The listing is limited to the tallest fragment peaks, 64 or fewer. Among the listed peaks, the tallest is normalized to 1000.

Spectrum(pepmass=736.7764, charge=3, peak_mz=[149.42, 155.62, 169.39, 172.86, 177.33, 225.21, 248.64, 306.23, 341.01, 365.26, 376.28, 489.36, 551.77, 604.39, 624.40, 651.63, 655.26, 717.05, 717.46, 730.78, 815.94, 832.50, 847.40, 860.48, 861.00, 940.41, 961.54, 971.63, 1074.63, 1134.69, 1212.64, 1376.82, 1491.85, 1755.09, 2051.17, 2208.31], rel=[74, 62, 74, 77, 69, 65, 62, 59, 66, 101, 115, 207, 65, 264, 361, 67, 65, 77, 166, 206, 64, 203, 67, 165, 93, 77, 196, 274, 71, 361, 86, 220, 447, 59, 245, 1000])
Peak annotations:
y1 +K[TMT6plex] 376.28
y2 +L 489.36
y3 +D 604.39
y4 +I 717.46
y5 +D 832.50
y6 +E 961.54
y7 +L 1074.63
b3++ +[TMT6plex]-K[TMT6plex]AA 365.26
b5 +LE 971.63
b6 +Y 1134.69
b7++ +L 624.40
b8 +E 1376.82
b9 +D 1491.85
b11++ +ID 860.48
precursor-H2O+++ 730.78
precursor 2208.31
Shortlist:
#1 [TMT6plex]-K[TMT6plex]AALEYLEDIDLK[TMT6plex] (prob. 99%)
Elemental formula: C93[13C]12H173N18[15N]3O29; Precursor error: +2.4 ppm; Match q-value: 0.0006; Protein match: Peroxiredoxin-like 2A (Prxl2a, Q9CYH2); Order not fixed by the main ion series: K1-A3, L4-E5

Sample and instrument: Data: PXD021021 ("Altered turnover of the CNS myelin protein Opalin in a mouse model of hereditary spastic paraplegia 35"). Sample origin: Mus musculus. Sample details: material: brain myelin; mixed conditions: wild type and FA2H knockout at 6, 13 and 17 months. Peptides were produced with trypsin as the protease. Data acquired on LTQ Orbitrap Velos. Where isotope peaks gave a fragment's charge, it was converted to its singly charged m/z.